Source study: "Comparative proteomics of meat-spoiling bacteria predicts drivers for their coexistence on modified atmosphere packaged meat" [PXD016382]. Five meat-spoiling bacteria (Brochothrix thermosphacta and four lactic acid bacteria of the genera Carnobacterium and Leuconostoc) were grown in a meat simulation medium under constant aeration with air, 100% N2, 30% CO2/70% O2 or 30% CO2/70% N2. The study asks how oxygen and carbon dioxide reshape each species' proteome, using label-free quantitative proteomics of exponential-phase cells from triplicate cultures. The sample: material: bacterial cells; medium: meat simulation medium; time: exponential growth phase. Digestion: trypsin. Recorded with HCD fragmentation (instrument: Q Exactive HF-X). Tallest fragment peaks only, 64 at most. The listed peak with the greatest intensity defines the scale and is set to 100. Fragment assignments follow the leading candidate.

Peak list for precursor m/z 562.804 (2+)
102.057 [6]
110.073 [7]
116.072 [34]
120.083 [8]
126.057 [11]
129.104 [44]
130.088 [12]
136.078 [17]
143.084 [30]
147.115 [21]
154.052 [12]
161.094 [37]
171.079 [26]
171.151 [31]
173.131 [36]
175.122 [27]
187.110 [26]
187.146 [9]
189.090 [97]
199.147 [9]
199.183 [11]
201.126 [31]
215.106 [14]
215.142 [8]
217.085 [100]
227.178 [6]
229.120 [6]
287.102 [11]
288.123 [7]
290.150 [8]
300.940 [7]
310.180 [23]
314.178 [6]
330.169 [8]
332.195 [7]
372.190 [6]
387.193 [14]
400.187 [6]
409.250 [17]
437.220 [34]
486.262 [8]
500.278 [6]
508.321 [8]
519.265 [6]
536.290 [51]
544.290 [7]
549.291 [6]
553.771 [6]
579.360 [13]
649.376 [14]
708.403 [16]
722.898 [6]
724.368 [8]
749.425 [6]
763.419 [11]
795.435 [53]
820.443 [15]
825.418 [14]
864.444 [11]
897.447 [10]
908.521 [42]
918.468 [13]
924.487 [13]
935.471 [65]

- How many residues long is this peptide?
  Its length is 10 residues.

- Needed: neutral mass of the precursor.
  1123.593 Da, calculated as (m/z − 1.00728) × 2.

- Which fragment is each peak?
  147.115	y1 +K
310.180	y2 +Y
409.250	y3 +V
508.321	y4 +V
579.360	y5 +A
708.403	y6 +E
795.435	y7 +S
908.521	y8 +L
217.085	b2 +SE
330.169	b3 +L
129.104	y1-H2O
130.088	y1-NH3
189.090	a2
288.123	int. SEA
387.193	int. SEAV
102.057	E immonium
136.078	Y immonium

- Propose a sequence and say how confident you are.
  SELSEAVVYK
Confidence: almost certain

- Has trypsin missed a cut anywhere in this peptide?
  It has none.